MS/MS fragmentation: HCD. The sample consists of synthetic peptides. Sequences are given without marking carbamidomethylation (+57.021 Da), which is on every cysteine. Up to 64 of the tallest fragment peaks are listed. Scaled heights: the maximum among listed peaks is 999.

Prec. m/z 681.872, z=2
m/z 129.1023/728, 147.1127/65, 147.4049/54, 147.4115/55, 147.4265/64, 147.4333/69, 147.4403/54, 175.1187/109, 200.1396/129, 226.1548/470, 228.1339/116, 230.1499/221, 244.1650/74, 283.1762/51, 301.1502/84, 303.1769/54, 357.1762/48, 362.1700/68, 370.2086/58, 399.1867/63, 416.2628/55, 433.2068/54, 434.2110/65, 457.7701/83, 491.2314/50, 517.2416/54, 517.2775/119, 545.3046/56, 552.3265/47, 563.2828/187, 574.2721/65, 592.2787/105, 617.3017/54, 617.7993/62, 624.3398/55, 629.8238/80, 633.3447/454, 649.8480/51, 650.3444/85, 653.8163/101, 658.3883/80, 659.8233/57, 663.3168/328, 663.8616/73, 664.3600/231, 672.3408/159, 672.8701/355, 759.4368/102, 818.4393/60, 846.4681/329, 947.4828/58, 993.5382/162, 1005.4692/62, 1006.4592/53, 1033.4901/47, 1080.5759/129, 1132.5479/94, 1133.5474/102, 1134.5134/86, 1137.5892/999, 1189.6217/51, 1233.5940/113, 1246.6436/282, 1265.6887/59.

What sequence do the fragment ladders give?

Precursor: m/z 681.872; charge: 2+; neutral mass: 1361.729 Da.

y ladder from the C-terminus, baseline water + proton = 19.018:
y1 175.1187: +156.1009 = R
y2 303.1769: +128.0582 = Q
y3 416.2628: +113.0859 = L/I
y4 545.3046: +129.0418 = E
y5 658.3883: +113.0837 = L/I
y6 759.4368: +101.0485 = T
y7 846.4681: +87.0313 = S
y8 993.5382: +147.0701 = F
y9 1080.5759: +87.0377 = S
y10 1137.5892: +57.0133 = G
y11 1265.6887: +128.0995 = K
Whole peptide (MH+) minus the last y ion: 97.05 = P

b ions, from the N-terminus, starting at a proton (1.007):
b2 226.1548: +225.1475 = possibly K + P
b3 283.1762: +57.0214 = G
b4 370.2086: +87.0324 = S
b5 517.2775: +147.0689 = F
b? 818.4393: +301.1618 = a stretch of undetermined residues
b? 947.4828: +129.0435 = E
Delta mass, final b ion to full peptide (MH+ minus water): 397.24 = a stretch of undetermined residues

The peptide that matches is PKGSFSTLEIQR, with a calculated mass of 1361.730 Da. Note that the steps do not separate L from I.

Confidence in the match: very strong, 99%
Fragment ions: 1137.5892 is y10, 226.1548 is b2, 633.3447 is y11 2+, 672.8701 is precursor-H2O 2+, 846.4681 is y7, 993.5382 is y8, 1080.5759 is y9, 517.2775 is b5, 175.1187 is y1, 759.4368 is y6, 658.3883 is y5, 818.4393 is b8, 1265.6887 is y11, 947.4828 is b9, 370.2086 is b4, 545.3046 is y4, 416.2628 is y3, 624.3398 is y11-H2O 2+, 303.1769 is y2, 283.1762 is b3